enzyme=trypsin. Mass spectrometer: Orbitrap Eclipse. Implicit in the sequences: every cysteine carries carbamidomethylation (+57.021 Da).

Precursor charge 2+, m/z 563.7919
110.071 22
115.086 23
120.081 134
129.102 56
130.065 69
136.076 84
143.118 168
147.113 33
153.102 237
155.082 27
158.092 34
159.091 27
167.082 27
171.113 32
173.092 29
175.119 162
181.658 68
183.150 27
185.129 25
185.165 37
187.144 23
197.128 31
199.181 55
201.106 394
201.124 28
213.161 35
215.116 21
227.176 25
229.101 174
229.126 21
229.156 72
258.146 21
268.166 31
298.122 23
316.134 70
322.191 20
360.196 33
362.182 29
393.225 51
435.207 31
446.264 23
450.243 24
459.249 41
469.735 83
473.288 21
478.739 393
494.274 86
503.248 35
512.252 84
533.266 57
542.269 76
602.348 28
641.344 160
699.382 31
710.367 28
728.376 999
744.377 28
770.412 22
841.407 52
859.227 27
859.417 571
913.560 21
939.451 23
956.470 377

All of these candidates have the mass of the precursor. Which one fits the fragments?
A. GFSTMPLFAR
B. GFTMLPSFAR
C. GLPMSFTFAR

Answer: C, GLPMSFTFAR. Tally of matched b and y ions: 2 for A, 2 for B and 10 for C.

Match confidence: high
Fragment ions: 175.119 y1, 393.225 y3, 494.274 y4, 641.344 y5, 728.376 y6, 859.417 y7, 956.470 y8, 478.739 y8(2+), 171.113 b2, 268.166 b3, 158.092 y1-NH3, 710.367 y6-H2O, 841.407 y7-H2O, 939.451 y8-NH3, 469.735 y8-H2O(2+), 153.102 b2-H2O, 143.118 a2, 201.106 PM-CO internal, 229.101 PM internal, 298.122 PMS-H2O internal, 316.134 PMS internal, 120.081 immonium F